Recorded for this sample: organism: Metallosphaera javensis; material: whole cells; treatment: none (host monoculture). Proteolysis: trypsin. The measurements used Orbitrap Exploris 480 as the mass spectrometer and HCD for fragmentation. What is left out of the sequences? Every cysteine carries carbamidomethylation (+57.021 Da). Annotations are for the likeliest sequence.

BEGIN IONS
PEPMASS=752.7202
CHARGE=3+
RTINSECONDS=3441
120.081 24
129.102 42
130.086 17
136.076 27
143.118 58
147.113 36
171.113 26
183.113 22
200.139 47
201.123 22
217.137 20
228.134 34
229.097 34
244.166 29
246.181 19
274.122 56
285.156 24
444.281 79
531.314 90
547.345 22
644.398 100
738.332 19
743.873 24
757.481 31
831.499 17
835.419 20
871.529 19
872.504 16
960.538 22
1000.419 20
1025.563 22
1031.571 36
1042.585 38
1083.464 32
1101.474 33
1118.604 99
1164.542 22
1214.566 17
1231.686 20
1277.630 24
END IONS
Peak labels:
147.113: y1 +K
246.181: y2 +V
444.281: y4 +PT
531.314: y5 +S
644.398: y6 +I
757.481: y7 +L
871.529: y8 +N
1042.585: y10 +GN
171.113: b2 +GL
285.156: b3 +N
738.332: b7
1101.474: b10 +FN[+0.9840]T
1214.566: b11 +L
129.102: y1-H2O
130.086: y1-NH3
1025.563: y10-NH3
1083.464: b10-H2O
143.118: a2
183.113: int(IS-H2O)
200.139: int(LN-CO)
201.123: int(IS)
228.134: int(LN)
120.081: imm. F
Likeliest peptide: GLNMGHQFN[+0.9840]TLGNNLISPTVK, strong, 95%
Modifications: deamidation on N9; Monoisotopic mass: 2255.1369 Da; Matched intensity: 63%; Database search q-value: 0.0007; Precursor neutral mass: 2255.139 Da; Residues the ladder does not order: G1-L2, M4-Q7, F8-T10, G12-N13, P18-T19